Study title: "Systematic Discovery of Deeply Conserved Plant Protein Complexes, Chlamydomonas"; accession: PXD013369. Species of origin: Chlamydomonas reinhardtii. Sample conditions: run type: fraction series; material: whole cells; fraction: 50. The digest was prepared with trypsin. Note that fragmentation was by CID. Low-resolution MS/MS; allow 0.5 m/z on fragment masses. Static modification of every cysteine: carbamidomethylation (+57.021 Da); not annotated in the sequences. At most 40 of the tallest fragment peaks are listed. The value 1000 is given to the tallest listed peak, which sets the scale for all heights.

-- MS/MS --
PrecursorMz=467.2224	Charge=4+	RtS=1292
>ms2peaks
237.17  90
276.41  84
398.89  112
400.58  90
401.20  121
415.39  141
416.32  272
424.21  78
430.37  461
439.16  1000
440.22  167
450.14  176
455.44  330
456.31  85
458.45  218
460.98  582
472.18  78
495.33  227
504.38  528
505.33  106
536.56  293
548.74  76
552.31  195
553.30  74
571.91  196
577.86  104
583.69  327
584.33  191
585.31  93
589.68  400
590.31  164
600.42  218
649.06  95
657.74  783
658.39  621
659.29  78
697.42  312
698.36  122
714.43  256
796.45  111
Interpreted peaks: y6 2+ 398.89; b7 2+ 430.37; y3 439.16; y3 isotope 440.22; y7 2+ 455.44; y8 2+ 504.38; y4 552.31; y4 isotope 553.30; y14 3+ 589.68; b5-NH3 590.31; b10 2+ 600.42; b11 2+ 657.74; b12 2+ 714.43; y6 796.45
Peptide: VEHLQDHPNEDLYEK
Posterior probability: 99%
Modified residues: none | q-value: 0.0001 | Species: Chlamydomonas reinhardtii